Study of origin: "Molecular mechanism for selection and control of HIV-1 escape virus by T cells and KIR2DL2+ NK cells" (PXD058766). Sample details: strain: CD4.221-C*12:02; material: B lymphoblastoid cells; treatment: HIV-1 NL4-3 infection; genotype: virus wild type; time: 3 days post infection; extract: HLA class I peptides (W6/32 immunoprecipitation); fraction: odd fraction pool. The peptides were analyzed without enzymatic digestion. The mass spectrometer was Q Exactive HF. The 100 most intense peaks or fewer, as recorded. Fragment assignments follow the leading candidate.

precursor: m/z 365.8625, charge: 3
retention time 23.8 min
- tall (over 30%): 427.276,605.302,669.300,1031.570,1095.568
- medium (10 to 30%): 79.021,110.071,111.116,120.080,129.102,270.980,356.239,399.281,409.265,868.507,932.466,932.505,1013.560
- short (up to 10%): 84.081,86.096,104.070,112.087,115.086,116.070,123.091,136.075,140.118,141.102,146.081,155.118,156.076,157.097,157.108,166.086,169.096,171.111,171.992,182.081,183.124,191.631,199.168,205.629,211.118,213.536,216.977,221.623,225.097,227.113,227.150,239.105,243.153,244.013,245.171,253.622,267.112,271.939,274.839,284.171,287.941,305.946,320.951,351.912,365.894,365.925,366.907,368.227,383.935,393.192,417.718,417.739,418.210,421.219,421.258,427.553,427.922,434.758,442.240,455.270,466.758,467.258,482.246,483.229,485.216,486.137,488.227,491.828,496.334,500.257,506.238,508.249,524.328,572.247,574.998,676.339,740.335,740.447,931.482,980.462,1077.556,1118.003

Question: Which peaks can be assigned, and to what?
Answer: y1 182.081, y3 485.216, y4 572.247, y5 669.300, y6 740.335, b3 356.239, b4 427.276, b5 524.328, y3-64 421.219, y4-64 508.249, y5-64 605.302, y6-64 676.339, b2-17 211.118, b4-18 409.265, b4-17^2+ 205.629, a4 399.281, a5 496.334, precursor 1095.568, internal AKAP 368.227, internal PSRM(ox) 488.227, imm K-17 84.081, imm R-17 112.087, imm Y 136.075

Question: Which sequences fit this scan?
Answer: RAKAPSRM(ox)Y
How sure: confident

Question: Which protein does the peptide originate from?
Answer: Echinoderm microtubule-associated protein-like 3 (EML3, Q32P44, Homo sapiens), residues 827 to 835.

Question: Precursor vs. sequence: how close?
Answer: The calculated value is m/z 365.8624, and the resulting error is +0.2 ppm.

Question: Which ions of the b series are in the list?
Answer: b3, b4 and b5.

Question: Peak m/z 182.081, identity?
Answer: At m/z 182.081 the ion is y1, which denotes the last residue (Y), charge 1+.